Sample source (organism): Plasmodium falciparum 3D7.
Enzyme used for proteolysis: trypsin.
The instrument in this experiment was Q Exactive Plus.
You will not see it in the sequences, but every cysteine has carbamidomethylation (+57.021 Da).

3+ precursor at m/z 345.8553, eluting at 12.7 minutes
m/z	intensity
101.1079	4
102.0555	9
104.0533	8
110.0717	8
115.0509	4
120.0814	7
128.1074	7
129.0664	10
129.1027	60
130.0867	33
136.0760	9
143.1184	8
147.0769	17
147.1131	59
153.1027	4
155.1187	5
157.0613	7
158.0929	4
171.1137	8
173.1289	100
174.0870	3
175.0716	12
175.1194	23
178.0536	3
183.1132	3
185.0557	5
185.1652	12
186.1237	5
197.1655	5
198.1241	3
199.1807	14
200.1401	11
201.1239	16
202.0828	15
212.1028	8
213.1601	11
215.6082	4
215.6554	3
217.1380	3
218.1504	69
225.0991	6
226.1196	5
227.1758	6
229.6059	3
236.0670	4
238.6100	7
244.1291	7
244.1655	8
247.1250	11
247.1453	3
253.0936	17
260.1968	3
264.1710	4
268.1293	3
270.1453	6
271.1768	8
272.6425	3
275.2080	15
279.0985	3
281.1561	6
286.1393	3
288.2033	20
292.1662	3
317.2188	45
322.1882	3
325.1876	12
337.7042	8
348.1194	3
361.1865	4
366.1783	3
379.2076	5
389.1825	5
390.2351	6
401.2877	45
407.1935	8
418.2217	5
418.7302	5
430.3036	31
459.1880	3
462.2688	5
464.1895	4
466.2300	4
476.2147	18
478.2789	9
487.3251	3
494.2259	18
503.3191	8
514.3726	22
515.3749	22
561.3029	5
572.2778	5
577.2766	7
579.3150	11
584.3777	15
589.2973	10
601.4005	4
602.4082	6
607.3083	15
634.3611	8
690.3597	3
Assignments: 147.1131 [y1 +K]; 275.2080 [y2 +K]; 390.2351 [y3 +D]; 503.3191 [y4 +L]; 634.3611 [y5 +M]; 418.2217 [y7^2 +SN]; 201.1239 [b2 +SL]; 129.1027 [y1-H2O]; 130.0867 [y1-NH3]; 183.1132 [b2-H2O]; 270.1453 [b3-H2O]; 173.1289 [a2]; 101.1079 [imm(K)]; 104.0533 [imm(M)]
Rank 1: SLSNMLDKK (0.99)
Mods: none
Calculated mass: 1034.5430 Da
Error: +1.0 ppm
Bond coverage: 6 of 8
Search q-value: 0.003
From protein: Parasitophorous vacuole membrane protein S16 (Pfs16, Q6ZMA7)
Observed mass: 1034.544 Da
Order not shown by the fragments: S1-L2, S3-N4